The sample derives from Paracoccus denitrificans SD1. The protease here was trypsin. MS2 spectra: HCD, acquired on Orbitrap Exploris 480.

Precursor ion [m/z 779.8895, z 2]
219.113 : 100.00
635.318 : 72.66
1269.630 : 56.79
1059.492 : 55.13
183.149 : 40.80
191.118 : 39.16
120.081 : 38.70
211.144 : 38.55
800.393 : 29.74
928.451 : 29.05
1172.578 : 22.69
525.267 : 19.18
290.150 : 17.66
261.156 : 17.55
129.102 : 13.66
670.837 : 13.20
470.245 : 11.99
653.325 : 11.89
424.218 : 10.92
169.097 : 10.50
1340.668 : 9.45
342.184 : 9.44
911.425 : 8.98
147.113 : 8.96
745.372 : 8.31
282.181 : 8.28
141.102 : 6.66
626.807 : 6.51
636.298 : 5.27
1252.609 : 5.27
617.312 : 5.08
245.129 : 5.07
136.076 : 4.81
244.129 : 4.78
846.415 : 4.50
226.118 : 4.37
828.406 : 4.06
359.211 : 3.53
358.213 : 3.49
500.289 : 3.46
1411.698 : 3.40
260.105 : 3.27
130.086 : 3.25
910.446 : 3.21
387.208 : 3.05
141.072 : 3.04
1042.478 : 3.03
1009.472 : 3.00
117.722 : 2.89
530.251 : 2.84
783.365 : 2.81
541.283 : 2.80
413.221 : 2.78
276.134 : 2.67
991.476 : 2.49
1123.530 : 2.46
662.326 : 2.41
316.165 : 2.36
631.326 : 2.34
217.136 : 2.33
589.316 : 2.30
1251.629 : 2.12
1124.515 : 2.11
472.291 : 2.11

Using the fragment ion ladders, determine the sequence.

The uncharged mass of the precursor at m/z 779.8895 (2+) is 1557.764 Da.

Series: y; read from: C-terminus; start: water plus a proton (19.018):
y1 147.113: +128.095 = K
y2 261.156: +114.043 = N
y3 424.218: +163.062 = Y
y4 525.267: +101.049 = T
y5 653.325: +128.058 = Q
y6 800.393: +147.068 = F
y7 928.451: +128.058 = Q
y8 1059.492: +131.041 = M
y9 1172.578: +113.086 = L/I
y10 1269.630: +97.052 = P
y11 1340.668: +71.038 = A
y12 1411.698: +71.030 = A
From the last y ion up to MH+: 147.07 = F

Take a proton (1.007) as the start and read the b series from the N-terminus:
b2 219.113: +218.106 = possibly A + F (order not shown)
b3 290.150: +71.037 = A
b5 500.289: +210.139 = possibly L/I + P (order not shown)
b6 631.326: +131.037 = M

The matched sequence, FAAPLMQFQTYNK, has a theoretical mass of 1557.765 Da. The masses do not tell L from I, so that choice is not read from the ladders.

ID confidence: secure
What each peak is:
immonium F 120.081
y1-18 129.102
y1-17 130.086
immonium Y 136.076
AP-28 internal 141.102
y1 147.113
AP internal 169.097
PL-28 internal 183.149
a2 191.118
PL internal 211.144
b2 219.113
y2-17 244.129
MQ internal 260.105
y2 261.156
QF internal 276.134
APL internal 282.181
b3 290.150
PLM internal 342.184
APLM internal 413.221
y3 424.218
PLMQ internal 470.245
a5 472.291
b5 500.289
y4 525.267
y8^2 530.251
PLMQF internal 617.312
y10-17^2 626.807
b6 631.326
y10^2 635.318
y5-17 636.298
y5 653.325
y11-17^2 662.326
y11^2 670.837
PLMQFQ internal 745.372
y6-17 783.365
y6 800.393
y7-18 910.446
y7-17 911.425
y7 928.451
y8 1059.492
y9 1172.578
y10-18 1251.629
y10-17 1252.609
y10 1269.630
y11 1340.668
y12 1411.698